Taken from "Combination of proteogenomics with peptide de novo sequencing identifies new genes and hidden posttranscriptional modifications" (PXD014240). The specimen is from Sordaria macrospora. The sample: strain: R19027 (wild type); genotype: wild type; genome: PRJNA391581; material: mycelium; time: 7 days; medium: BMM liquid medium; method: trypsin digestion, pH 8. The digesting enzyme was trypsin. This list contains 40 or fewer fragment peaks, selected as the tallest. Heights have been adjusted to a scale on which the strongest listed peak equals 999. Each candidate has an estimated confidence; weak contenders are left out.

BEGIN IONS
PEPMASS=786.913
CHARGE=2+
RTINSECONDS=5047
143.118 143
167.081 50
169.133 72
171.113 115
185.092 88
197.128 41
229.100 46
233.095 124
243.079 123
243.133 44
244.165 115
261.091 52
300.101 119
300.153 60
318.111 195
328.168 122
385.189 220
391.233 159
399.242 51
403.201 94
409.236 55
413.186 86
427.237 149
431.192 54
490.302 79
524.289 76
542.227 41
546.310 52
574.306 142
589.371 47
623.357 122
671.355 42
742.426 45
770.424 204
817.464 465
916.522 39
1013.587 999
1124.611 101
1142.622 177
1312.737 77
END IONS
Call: EMGLEPVPMVVFPK
Estimated probability: 99%
Modifications: none
Bond coverage: 10 of 13
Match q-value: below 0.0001
Organism: Sordaria macrospora
Fragment ions:
1013.587,y9+
817.464,y7+
318.111,b3+
1142.622,y10+
391.233,y3+
427.237,int(VPMV)
143.118,int(GL-CO)
574.306,int(PMVVF)
233.095,a2+
243.079,b2-H2O+
623.357,int(PVPMVV)
328.168,int(VPM)
300.101,b3-H2O+
244.165,y2+
171.113,int(GL)
1124.611,y10-H2O+
403.201,a4+
413.186,b4-H2O+
490.302,y4+
1312.737,y12+
524.289,int(PVPMV)
169.133,int(PV-CO)
300.153,int(GLE)
409.236,y7++
431.192,b4+
261.091,b2+
589.371,y5+
229.100,int(PM)
243.133,int(LE)
671.355,int(PMVVFP)
197.128,int(PV)
542.227,b5-H2O+
916.522,y8+